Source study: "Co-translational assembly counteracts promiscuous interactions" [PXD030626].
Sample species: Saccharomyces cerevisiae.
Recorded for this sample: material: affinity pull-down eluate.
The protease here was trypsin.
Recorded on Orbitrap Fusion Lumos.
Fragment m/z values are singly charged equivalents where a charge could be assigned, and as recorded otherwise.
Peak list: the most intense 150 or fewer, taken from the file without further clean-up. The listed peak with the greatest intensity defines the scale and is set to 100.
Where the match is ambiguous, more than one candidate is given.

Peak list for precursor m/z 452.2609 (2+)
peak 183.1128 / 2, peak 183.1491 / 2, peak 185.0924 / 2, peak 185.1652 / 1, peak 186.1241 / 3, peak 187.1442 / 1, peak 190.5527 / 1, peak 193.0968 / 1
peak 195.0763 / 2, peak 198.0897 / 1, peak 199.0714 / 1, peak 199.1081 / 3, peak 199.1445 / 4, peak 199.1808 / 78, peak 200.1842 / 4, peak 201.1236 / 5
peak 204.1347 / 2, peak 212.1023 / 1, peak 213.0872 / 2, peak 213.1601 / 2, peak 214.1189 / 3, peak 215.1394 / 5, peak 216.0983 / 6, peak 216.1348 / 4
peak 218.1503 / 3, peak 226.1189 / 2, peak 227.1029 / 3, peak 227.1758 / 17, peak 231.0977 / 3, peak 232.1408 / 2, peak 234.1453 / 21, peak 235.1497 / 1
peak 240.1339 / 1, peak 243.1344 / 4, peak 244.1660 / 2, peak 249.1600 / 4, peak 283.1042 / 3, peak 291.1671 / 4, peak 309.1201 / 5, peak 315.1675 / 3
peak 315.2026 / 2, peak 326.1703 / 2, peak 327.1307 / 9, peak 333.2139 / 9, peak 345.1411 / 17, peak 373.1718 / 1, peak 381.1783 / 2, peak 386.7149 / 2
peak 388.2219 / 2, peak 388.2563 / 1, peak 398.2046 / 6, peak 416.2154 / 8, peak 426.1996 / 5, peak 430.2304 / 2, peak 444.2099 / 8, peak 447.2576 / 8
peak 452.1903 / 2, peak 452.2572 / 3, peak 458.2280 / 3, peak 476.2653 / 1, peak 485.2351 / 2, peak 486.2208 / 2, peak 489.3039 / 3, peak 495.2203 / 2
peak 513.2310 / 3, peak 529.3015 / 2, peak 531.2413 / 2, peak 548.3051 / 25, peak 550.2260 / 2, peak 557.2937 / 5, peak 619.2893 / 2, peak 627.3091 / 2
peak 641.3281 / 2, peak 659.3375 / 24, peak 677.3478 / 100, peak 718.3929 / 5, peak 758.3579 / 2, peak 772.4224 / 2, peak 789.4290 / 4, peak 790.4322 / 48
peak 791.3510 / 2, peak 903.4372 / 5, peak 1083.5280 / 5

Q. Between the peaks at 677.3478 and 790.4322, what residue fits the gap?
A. Observed 113.0844, residue mass 113.0841, matched to leucine or isoleucine (L/I).

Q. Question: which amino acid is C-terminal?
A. K, lysine.

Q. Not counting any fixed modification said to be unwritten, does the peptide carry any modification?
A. No, there is none to report.

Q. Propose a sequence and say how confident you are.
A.
  LLETNVSK	secure

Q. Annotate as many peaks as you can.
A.
- NV-CO internal, 186.1241
- TN-H2O internal, 198.0897
- a2, 199.1808
- a2 isotope, 200.1842
- ET-H2O internal, 213.0872
- NV internal, 214.1189
- LE-CO internal, 215.1394
- TN internal, 216.0983
- y2-H2O, 216.1348
- b2, 227.1758
- ET internal, 231.0977
- y2, 234.1453
- y2 isotope, 235.1497
- LE internal, 243.1344
- TNV internal, 315.1675
- y3-H2O, 315.2026
- ETN-H2O internal, 327.1307
- y3, 333.2139
- ETN internal, 345.1411
- y7-H2O(2+), 386.7149
- y4-NH3, 430.2304
- ETNV internal, 444.2099
- y4, 447.2576
- precursor(2+), 452.2572
- LETN internal, 458.2280
- y5, 548.3051
- y6-H2O, 659.3375
- y6, 677.3478
- y7-H2O, 772.4224
- y7, 790.4322

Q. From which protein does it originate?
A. Proteasome component ECM29 (ECM29, P38737), residues 893 to 900.

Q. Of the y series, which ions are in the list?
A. y2, y3, y4, y5, y6 and y7.